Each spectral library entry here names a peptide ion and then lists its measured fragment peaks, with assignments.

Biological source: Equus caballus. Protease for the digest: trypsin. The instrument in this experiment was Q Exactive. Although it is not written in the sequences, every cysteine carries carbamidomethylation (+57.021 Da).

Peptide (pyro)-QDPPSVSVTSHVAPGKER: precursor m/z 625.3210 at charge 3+
101.072 115 imm Q
102.056 279 imm E
110.072 1000 imm H
119.082 166
120.081 632
129.103 292
130.050 113
130.087 114
136.076 214
141.066 73
147.113 114
157.098 81
159.113 90
169.061 143
171.077 214
175.120 219 y1
199.072 106 a2
207.114 203
239.115 77
254.151 61
258.146 77 internal-KE
264.135 83
267.110 62
270.110 65
298.104 105
324.120 169 b3
367.126 84
376.220 78
432.734 71
446.731 72
541.294 71 y10 2+
550.302 65
586.332 276 y5
634.344 80 y12 2+
657.370 301 y6
756.440 175 y7
775.916 104 y15 2+
893.499 89 y8
980.527 85 y9
1081.579 81 y10
Posterior probability: 99%

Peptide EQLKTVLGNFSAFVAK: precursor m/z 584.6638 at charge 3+
102.056 120 a1
103.055 50
120.081 1000 imm F
129.066 194
129.103 472 y1-H2O
130.087 94 y1-NH3
147.077 61
147.113 172 y1
173.129 49
191.118 45 internal-AF-CO
200.140 50 y2-H2O
201.124 62 y2-NH3
212.104 48
217.098 58
218.151 283 y2
219.113 70 internal-AF
219.150 44
234.124 66
240.099 161 b2-H2O
242.187 90 internal-LK
258.109 95 b2
261.124 47
288.135 50 internal-FSA-H2O
306.146 161 internal-FSA
317.219 115 y3
318.182 59 internal-AFV
353.183 77 b3-H2O
371.136 48
405.215 39 internal-SAFV
442.174 46
464.288 93 y4
535.326 119 y5
546.306 55
564.316 62
582.326 85 b5-H2O
622.358 184 y6
663.384 48
681.394 87 b6-H2O
769.426 77 y7
940.492 42 y9
Posterior probability: 99%